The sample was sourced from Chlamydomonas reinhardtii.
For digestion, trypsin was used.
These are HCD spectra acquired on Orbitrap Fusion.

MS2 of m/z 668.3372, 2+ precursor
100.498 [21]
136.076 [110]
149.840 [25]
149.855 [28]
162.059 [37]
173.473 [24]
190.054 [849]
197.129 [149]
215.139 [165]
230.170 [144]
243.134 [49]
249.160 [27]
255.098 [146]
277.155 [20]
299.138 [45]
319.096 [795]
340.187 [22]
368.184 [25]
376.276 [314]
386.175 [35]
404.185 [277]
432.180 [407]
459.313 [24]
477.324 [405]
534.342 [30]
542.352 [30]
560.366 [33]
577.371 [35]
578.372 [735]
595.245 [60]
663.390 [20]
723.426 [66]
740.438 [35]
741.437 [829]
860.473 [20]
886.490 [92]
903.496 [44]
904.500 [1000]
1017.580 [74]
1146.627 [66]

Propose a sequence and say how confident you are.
{"[Acetyl]-M[Oxidation]EIYYTTK[TMT6plex]": "99%"}

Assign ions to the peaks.
136.076 -> imm. Y; 162.059 -> a1; 190.054 -> b1; 215.139 -> int. EI-CO; 230.170 -> cleaved tag; 243.134 -> int. EI; 249.160 -> int. IY-CO; 255.098 -> b2-CH4SO; 277.155 -> int. IY; 319.096 -> b2; 368.184 -> b3-CH4SO; 376.276 -> y1; 404.185 -> a3; 432.180 -> b3; 459.313 -> y2-H2O; 477.324 -> y2; 560.366 -> y3-H2O; 578.372 -> y3; 595.245 -> b4; 723.426 -> y4-H2O; 741.437 -> y4; 886.490 -> y5-H2O; 904.500 -> y5; 1017.580 -> y6; 1146.627 -> y7